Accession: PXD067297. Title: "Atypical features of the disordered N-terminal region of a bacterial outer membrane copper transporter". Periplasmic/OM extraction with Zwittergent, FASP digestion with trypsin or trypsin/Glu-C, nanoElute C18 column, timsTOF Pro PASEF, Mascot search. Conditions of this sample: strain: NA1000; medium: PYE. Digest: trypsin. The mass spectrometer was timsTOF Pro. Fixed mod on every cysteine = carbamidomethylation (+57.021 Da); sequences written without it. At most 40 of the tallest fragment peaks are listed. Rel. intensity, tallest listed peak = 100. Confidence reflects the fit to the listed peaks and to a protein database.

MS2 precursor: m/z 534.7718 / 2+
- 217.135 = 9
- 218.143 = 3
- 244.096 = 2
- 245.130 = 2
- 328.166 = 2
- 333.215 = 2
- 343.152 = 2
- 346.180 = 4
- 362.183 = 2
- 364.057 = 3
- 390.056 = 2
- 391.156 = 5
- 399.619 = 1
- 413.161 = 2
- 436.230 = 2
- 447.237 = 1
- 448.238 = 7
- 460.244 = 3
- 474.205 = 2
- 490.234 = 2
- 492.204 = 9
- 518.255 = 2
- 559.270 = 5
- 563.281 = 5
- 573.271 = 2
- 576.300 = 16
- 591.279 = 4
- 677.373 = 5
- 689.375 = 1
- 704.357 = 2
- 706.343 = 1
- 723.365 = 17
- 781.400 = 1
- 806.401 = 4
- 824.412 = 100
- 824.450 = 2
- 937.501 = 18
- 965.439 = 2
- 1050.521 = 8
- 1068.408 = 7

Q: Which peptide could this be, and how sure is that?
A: MITFQDVSK (high)

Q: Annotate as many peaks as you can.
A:
217.135  a2
245.130  b2
328.166  b3-H2O
333.215  y3
346.180  b3
362.183  y6^2
448.238  y4
460.244  y8-H2O^2
492.204  int TFQD
559.270  y5-NH3
576.300  y5
706.343  y6-NH3
723.365  y6
806.401  y7-H2O
824.412  y7
937.501  y8

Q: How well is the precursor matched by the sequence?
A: The theoretical m/z is 534.7733, which gives an error of -2.9 ppm.

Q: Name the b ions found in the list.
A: b2 and b3.